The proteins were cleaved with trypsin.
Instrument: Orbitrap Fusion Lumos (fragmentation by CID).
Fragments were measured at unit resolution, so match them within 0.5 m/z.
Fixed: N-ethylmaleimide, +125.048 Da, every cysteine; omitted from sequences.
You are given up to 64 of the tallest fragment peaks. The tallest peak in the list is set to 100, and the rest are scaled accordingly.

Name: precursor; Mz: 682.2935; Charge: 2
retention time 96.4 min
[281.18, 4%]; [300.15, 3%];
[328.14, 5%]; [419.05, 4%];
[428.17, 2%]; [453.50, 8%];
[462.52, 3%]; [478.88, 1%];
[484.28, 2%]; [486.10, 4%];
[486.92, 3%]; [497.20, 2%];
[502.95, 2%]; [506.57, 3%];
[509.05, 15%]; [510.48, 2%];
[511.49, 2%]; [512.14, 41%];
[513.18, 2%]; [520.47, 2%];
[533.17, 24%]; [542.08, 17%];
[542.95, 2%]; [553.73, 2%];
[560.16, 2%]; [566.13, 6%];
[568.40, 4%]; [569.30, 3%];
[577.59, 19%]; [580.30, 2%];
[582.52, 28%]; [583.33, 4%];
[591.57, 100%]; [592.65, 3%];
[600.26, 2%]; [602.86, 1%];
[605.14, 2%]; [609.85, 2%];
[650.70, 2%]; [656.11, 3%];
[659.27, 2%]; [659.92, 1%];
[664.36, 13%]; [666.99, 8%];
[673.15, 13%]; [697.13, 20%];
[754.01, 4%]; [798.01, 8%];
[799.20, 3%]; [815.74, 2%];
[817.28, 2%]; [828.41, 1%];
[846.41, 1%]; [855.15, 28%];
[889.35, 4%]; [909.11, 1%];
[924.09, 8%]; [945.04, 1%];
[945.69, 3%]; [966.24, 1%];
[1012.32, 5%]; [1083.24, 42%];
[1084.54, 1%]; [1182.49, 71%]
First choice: RFDFMGTCVY 99%
Precursor mass error: -0.9 ppm | Backbone bonds with an ion: 7 of 9 | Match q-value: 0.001 | Species: Mus musculus | Precursor neutral mass: 1362.572 Da
Peak labels: y2 = 281.18, b3 = 419.05, y3 = 509.05, b8-H2O(2+) = 533.17, b8(2+) = 542.08, b4 = 566.13, b9(2+) = 591.57, y5 = 666.99, prec-H2O(2+) = 673.15, b5 = 697.13, b6 = 754.01, y6 = 798.01, y6 iso1 = 799.20, b7 = 855.15, b8 = 1083.24, b9 = 1182.49